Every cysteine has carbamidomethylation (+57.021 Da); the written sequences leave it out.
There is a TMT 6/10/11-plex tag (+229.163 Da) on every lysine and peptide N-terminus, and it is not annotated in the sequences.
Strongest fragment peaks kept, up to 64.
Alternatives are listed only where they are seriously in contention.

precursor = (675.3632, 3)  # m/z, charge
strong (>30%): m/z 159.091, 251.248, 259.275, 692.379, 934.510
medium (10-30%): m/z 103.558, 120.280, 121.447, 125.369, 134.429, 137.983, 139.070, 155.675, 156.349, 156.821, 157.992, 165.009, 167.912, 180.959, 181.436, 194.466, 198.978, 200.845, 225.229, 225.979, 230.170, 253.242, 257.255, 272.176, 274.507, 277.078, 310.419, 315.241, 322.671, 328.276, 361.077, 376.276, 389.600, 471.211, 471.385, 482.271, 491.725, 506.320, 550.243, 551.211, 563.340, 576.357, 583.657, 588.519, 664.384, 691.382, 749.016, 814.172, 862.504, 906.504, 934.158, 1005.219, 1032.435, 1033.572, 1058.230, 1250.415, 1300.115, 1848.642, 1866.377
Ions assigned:
y1+ +K	376.276
y3+ +AE	576.357
y4+ +D	691.382
b2+ +YL	506.320
b3+ +G	563.340
b4+ +E	692.379
b6+ +IE	934.510
b7+ +V	1033.572
a4+	664.384
imm(W)	159.091
cleaved tag	230.170
Possible sequences:
1. YLGEIEVWNDAEK: confident, 99%
Modifications: only the fixed ones
Elemental formula: C87[13C]8H144N18[15N]2O28
Calculated mass: 2023.0668 Da
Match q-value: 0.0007

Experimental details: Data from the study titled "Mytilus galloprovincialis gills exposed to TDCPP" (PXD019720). The sample material stems from Mytilus galloprovincialis. Sample details: run type: fraction series; material: gills; mixed conditions: control, solvent control (acetone) and TDCPP 10 µg/L at 7 and 28 days; extract: high pH reversed-phase peptide fraction; fraction: fraction 3. Enzymatic digestion was performed using trypsin. Instrument for these spectra: LTQ Orbitrap Elite.